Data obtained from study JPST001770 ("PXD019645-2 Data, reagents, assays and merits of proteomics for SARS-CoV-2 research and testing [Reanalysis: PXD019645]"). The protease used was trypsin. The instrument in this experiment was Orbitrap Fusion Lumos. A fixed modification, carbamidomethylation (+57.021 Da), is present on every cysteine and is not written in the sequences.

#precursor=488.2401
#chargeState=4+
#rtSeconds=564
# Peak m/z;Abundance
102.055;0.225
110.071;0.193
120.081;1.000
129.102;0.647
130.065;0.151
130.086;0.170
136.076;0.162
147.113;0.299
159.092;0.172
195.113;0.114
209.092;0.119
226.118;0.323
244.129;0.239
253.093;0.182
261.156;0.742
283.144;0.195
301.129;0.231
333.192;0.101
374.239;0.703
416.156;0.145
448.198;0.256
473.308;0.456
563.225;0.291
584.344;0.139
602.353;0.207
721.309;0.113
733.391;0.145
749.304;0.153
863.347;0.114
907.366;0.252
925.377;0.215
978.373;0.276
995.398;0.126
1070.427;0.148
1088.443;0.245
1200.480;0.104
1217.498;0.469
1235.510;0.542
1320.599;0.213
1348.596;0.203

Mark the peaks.
y1+ 147.113; y2+ 261.156; y3+ 374.239; y4+ 473.308; y5+ 602.353; b3+ 448.198; b4+ 563.225; b5+ 749.304; b6+ 863.347; b7+ 978.373; b9+ 1235.510; b10+ 1348.596; y1-H2O+ 129.102; y1-NH3+ 130.086; y2-NH3+ 244.129; y5-H2O+ 584.344; b9-H2O+ 1217.498; a2+ 283.144; a5+ 721.309; a10+ 1320.599; int. HD 253.093; int. YH 301.129; int. YHD 416.156; E immonium 102.055; H immonium 110.071; F immonium 120.081; Y immonium 136.076; W immonium 159.092

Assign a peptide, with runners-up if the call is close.
FYHDWNDKEIEVLNK
Confidence in the match: 0.99